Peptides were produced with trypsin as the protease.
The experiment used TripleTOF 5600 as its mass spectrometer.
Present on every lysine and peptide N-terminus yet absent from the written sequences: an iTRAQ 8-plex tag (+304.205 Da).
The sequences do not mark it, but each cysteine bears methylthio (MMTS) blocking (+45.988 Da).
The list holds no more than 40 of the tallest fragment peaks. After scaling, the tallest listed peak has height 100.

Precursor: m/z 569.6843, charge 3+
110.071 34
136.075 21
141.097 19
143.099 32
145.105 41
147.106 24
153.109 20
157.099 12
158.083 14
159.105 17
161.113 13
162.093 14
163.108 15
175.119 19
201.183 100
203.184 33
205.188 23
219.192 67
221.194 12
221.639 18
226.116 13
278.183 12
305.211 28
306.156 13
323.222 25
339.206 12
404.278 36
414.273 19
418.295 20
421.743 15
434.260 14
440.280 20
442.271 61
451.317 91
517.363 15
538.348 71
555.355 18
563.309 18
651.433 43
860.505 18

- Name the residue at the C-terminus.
  The residue is lysine (K).

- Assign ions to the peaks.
  y1 = 451.32; y2 = 538.35; y3 = 651.43; b1 = 442.27; b1^2+ = 221.64; b2 = 555.36; b2^2+ = 278.18; b5-18^2+ = 421.74; a1 = 414.27; imm(H) = 110.07; cleaved tag = 305.21

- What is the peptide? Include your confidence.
  * HLFTGPVLSK (confidence 0.99)